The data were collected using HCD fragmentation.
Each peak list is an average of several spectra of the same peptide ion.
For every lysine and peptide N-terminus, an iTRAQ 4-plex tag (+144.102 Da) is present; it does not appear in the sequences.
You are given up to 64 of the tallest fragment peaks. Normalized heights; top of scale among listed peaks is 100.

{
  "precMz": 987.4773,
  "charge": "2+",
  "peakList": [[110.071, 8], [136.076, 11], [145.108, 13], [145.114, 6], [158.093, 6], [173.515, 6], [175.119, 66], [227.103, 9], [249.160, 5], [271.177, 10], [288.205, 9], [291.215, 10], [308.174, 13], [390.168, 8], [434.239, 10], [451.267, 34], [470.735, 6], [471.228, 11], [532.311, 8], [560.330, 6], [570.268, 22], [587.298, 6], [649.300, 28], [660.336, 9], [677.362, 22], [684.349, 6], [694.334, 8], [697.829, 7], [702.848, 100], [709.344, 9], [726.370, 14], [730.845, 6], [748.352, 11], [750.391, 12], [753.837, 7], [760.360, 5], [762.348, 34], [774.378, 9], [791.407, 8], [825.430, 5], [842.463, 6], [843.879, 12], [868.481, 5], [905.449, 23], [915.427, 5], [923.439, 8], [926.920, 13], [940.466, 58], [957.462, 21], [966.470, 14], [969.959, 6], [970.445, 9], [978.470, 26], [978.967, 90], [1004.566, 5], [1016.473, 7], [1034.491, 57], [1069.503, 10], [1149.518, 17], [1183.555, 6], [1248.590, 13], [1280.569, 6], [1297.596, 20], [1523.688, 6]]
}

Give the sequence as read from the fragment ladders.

Precursor m/z 987.4773 at 2+ works out to 1972.940 Da neutral mass.

For the y series, read from the C-terminus and start from water plus a proton (19.018):
y1 175.119: +156.101 = R
y2 288.205: +113.086 = L/I
y3 451.267: +163.062 = Y
y5 677.362: +226.095 = tentatively E + P, order unknown
y6 791.407: +114.045 = N
y7 905.449: +114.042 = N
y8 1034.491: +129.042 = E
y9 1149.518: +115.027 = D
y10 1248.590: +99.072 = V
Delta (MH+ - last y): 725.36 = an unresolved gap

Starting from a proton (1.007), the b series reads from the N-terminus:
b1 308.174: +307.167 = Y with the terminal +144.10
b3 570.268: +262.094 = tentatively D + F, or M + M, order unknown
b4 726.370: +156.102 = R
b5 825.430: +99.060 = V
b6 940.466: +115.036 = D
b7 1069.503: +129.037 = E
b8 1183.555: +114.052 = N
b9 1297.596: +114.041 = N
b11 1523.688: +226.092 = tentatively E + P, order unknown
Mass difference, last b ion to MH+ minus H2O: 432.25 = an unresolved gap

Partial sequence: Y[gap 262.094]RVDENN[gap 226.092]YLR. Mass does not tell L from I, so L stands for either.

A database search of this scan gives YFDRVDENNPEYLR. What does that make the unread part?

FD accounts for the 262.094 gap (calc. 262.095).
PE accounts for the 226.092 gap (calc. 226.095).
The whole peptide comes to 1972.940 Da, against 1972.940 measured.

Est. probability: 99%
Peak assignments:
m/z 136.076: Y immonium
m/z 145.108: cleaved tag
m/z 158.093: y1-NH3
m/z 175.119: y1
m/z 227.103: internal PE
m/z 271.177: y2-NH3
m/z 288.205: y2
m/z 308.174: b1
m/z 390.168: internal PEY
m/z 434.239: y3-NH3
m/z 451.267: y3
m/z 570.268: b3
m/z 649.300: b9^2
m/z 660.336: y5-NH3
m/z 677.362: y5
m/z 694.334: y11-NH3^2
m/z 697.829: b10^2
m/z 702.848: y11^2
m/z 709.344: b4-NH3
m/z 726.370: b4
m/z 753.837: b11-NH3^2
m/z 760.360: y12^2
m/z 762.348: b11^2
m/z 774.378: y6-NH3
m/z 791.407: y6
m/z 825.430: b5
m/z 843.879: b12^2
m/z 905.449: y7
m/z 923.439: b6-NH3
m/z 940.466: b6
m/z 978.470: parent-H2O^2
m/z 978.967: parent-NH3^2
m/z 1016.473: y8-H2O
m/z 1034.491: y8
m/z 1069.503: b7
m/z 1149.518: y9
m/z 1183.555: b8
m/z 1248.590: y10
m/z 1280.569: b9-NH3
m/z 1297.596: b9
m/z 1523.688: b11